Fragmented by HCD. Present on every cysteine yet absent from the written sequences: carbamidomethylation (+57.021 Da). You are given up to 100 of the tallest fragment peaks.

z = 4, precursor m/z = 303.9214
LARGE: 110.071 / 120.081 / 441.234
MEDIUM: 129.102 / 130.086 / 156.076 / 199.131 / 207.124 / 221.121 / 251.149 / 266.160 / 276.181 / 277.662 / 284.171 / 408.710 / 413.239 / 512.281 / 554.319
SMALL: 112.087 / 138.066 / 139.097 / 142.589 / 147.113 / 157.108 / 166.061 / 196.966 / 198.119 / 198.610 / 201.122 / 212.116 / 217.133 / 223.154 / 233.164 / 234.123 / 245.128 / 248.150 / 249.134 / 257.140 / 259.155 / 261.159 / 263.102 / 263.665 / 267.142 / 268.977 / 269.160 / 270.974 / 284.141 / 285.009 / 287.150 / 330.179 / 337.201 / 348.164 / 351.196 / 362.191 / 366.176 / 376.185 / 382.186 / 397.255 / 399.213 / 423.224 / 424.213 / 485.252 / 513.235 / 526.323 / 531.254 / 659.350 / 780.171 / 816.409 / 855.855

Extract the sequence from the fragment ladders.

Precursor (4+) at m/z 303.9214: neutral mass 1211.656 Da.

y series, read from the C-terminus, starting from water plus a proton (19.018):
y1 147.113: +128.095 = K
y2 284.171: +137.058 = H
y3 397.255: +113.084 = L/I
y4 512.281: +115.026 = D
y5 659.350: +147.069 = F
Whole peptide (MH+) minus the last y ion: 553.31 = residues not identified by this step

Starting from a proton (1.007), the b series reads from the N-terminus:
b? 441.234: +440.227 = residues not identified by this step
b? 554.319: +113.085 = L/I
b? 816.409: +262.090 = a gap (could be D + F, or M + M, in either order)
Subtract the last b ion from the whole peptide (MH+, less water): 378.24 = residues not identified by this step

Combined: [gap 440.227]LFDLHK. These steps give only the mass of each gap. L = Leu or Ile.

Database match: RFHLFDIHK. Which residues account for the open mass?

- RFH: calculated 440.228, observed 440.227
Its calculated mass is 1211.656 Da, and the precursor gives 1211.656.

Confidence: 0.99
Peaks accounted for:
imm H: 110.071
imm R-NH3: 112.087
imm F: 120.081
y1-H2O: 129.102
y1-NH3: 130.086
y2 2+: 142.589
y1: 147.113
y3 2+: 199.131
b3-H2O 2+: 212.116
b3 2+: 221.121
internal HL-CO: 223.154
internal LF-CO: 233.164
internal HL: 251.149
internal LF: 261.159
internal FD: 263.102
y2-H2O: 266.160
y2-NH3: 267.142
a2: 276.181
b4 2+: 277.662
y2: 284.171
b2-NH3: 287.150
y5 2+: 330.179
b5 2+: 351.196
internal DIH: 366.176
internal LFD: 376.185
y3: 397.255
b6 2+: 408.710
a3: 413.239
b3-H2O: 423.224
b3-NH3: 424.213
b3: 441.234
y4: 512.281
a4: 526.323
b4: 554.319
y5: 659.350
b6: 816.409